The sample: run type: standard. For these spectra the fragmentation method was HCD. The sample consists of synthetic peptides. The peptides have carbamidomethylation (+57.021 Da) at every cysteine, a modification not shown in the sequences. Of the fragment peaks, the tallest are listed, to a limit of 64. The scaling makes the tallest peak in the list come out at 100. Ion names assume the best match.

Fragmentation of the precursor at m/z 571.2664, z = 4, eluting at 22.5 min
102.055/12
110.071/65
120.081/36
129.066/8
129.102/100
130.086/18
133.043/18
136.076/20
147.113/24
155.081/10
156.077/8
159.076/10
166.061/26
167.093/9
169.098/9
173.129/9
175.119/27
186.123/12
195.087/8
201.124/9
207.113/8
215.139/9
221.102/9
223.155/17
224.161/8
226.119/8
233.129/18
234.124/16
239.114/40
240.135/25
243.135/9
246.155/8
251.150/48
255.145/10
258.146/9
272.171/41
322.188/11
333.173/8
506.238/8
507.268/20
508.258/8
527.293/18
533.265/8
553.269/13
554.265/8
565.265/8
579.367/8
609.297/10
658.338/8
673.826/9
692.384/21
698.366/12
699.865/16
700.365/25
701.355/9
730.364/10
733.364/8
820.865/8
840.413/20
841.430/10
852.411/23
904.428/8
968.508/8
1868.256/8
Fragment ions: 175.119 (y1), 507.268 (y4), 692.384 (y6), 852.411 (y7), 239.114 (b2), 221.102 (b2-H2O), 733.364 (b7-H2O), 102.055 (immonium E), 110.071 (immonium H), 120.081 (immonium F), 133.043 (immonium C(cam)), 136.076 (immonium Y)
ID: THTGEKPYECNICGKAFNR
Chance of being right: 90%
PTMs: only the fixed ones | Calculated monoisotopic mass: 2281.0368 Da | Bond coverage: 5 of 18 | Neutral mass: 2281.036 Da